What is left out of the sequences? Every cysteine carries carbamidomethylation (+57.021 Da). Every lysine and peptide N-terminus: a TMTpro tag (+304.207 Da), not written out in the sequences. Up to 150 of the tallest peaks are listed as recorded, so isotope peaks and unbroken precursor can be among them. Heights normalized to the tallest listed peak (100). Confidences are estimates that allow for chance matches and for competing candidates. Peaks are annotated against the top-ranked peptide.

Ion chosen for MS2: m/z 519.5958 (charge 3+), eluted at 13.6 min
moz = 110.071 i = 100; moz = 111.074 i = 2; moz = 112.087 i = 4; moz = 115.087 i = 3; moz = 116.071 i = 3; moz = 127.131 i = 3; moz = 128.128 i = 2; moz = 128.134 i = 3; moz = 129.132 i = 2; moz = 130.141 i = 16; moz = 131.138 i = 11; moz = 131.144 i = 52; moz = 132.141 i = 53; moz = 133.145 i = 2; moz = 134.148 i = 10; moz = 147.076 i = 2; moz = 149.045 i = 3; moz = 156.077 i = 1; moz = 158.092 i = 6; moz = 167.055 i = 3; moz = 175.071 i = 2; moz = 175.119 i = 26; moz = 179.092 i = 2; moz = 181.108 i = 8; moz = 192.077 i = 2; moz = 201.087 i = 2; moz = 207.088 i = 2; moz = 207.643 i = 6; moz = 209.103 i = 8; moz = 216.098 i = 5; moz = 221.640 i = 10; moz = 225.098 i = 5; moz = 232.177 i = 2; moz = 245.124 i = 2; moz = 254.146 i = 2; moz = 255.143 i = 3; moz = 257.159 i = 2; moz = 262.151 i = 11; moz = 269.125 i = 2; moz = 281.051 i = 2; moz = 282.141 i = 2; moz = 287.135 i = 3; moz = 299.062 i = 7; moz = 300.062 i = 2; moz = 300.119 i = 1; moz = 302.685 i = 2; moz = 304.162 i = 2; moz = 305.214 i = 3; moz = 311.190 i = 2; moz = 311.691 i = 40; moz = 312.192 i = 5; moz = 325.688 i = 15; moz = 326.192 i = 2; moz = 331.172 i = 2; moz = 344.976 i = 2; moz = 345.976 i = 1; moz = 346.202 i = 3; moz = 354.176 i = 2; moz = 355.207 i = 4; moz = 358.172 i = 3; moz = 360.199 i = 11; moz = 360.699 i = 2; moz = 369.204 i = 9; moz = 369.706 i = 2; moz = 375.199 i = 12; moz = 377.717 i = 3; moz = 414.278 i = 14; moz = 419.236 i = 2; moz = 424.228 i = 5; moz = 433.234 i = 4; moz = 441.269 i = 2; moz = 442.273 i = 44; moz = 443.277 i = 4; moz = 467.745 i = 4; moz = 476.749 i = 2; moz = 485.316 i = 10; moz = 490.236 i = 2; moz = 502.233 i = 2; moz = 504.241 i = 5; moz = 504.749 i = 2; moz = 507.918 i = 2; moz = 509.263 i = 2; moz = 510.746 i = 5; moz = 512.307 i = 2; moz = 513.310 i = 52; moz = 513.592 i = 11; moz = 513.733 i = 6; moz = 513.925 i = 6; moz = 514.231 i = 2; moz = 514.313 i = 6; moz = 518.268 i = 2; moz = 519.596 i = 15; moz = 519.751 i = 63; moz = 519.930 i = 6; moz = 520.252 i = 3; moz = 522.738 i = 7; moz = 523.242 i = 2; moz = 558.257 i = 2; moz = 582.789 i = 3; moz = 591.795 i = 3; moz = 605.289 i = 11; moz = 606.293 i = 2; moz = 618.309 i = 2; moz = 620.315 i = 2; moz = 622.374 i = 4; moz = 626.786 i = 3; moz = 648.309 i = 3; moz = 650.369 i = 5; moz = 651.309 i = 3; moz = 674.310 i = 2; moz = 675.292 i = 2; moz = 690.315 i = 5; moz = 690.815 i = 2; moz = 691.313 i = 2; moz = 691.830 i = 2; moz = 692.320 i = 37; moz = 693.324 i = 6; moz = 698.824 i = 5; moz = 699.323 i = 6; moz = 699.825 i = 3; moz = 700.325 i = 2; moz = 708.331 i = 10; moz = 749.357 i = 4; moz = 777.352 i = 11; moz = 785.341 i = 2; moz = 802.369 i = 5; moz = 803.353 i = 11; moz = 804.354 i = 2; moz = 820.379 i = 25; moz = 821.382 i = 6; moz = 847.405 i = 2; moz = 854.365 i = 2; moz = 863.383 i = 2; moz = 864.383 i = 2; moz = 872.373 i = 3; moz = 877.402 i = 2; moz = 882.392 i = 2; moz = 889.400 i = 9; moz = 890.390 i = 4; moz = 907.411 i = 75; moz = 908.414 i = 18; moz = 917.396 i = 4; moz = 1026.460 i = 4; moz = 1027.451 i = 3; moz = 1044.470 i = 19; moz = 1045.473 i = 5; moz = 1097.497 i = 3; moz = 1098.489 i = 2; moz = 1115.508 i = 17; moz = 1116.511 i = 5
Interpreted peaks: 175.119 -> y1, 304.162 -> y2, 375.199 -> y3, 504.241 -> y4, 605.289 -> y5, 692.320 -> y6, 820.379 -> y7, 907.411 -> y8, 1044.470 -> y9, 522.738 -> y9^2, 1115.508 -> y10, 558.257 -> y10^2, 442.273 -> b1, 221.640 -> b1^2, 513.310 -> b2, 257.159 -> b2^2, 650.369 -> b3, 325.688 -> b3^2, 369.204 -> b4^2, 433.234 -> b5^2, 476.749 -> b6^2, 591.795 -> b8^2, 691.830 -> b10^2, 158.092 -> y1-NH3, 287.135 -> y2-NH3, 358.172 -> y3-NH3, 674.310 -> y6-H2O, 675.292 -> y6-NH3, 802.369 -> y7-H2O, 803.353 -> y7-NH3, 889.400 -> y8-H2O, 890.390 -> y8-NH3, 1026.460 -> y9-H2O, 1027.451 -> y9-NH3, 513.733 -> y9-H2O^2, 1097.497 -> y10-H2O, 360.199 -> b4-H2O^2, 424.228 -> b5-H2O^2, 467.745 -> b6-H2O^2, 582.789 -> b8-H2O^2, 618.309 -> b9-H2O^2, 414.278 -> a1, 485.316 -> a2, 622.374 -> a3, 513.592 -> parent-H2O^3, 519.596 -> parent^3, 181.108 -> internal-AH-CO, 201.087 -> internal-EA, 207.088 -> internal-HS-H2O, 209.103 -> internal-AH, 216.098 -> internal-SQ, 225.098 -> internal-HS, 110.071 -> H immonium, 112.087 -> R-NH3 immonium, 305.214 -> intact tag, 127.131 -> reporter ion, 128.128 -> reporter ion, 128.134 -> reporter ion, 129.132 -> reporter ion, 130.141 -> reporter ion, 131.138 -> reporter ion, 131.144 -> reporter ion, 132.141 -> reporter ion, 133.145 -> reporter ion, 134.148 -> reporter ion, 111.074 -> H immonium iso1, 326.192 -> b3^2 iso1, 360.699 -> b4-H2O^2 iso1, 369.706 -> b4^2 iso1, 443.277 -> b1 iso1, 513.925 -> parent-H2O^3 iso1, 514.231 -> y9-H2O^2 iso1, 519.930 -> parent^3 iso1, 523.242 -> y9^2 iso1, 606.293 -> y5 iso1, 693.324 -> y6 iso1, 804.354 -> y7-NH3 iso1, 821.382 -> y7 iso1, 908.414 -> y8 iso1, 1045.473 -> y9 iso1, 1116.511 -> y10 iso1
First choice: HAHSQSTEAER - almost certain
PTMs: only the fixed ones; Chemical formula: C57[13C]7H102N20[15N]2O23; Calculated monoisotopic mass: 1555.7664 Da; Mass error: -0.5 ppm; Share of listed intensity explained: 74%; Cleavages seen: 10 of 10; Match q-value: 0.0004; Protein's organism: Mus musculus; Observed mass: 1555.766 Da

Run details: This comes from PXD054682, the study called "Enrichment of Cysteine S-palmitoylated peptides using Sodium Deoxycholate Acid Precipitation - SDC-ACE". The study's record names Acyrthosiphon pisum and Mus musculus. Recorded for this sample: material: tissue membrane protein fraction (pooled TMT mix of six tissues); tmt channels: kidney, heart, brain, liver, brown adipose tissue, white adipose tissue (2 replicates each), tissue mixture; extract: SDC-ACE enriched de-palmitoylated peptides; method: TMTpro labelling, high pH RP fractionation, Orbitrap Exploris 480, HCD; fraction: high pH fraction 04. Proteins were proteolysed with trypsin. The data were collected using HCD fragmentation.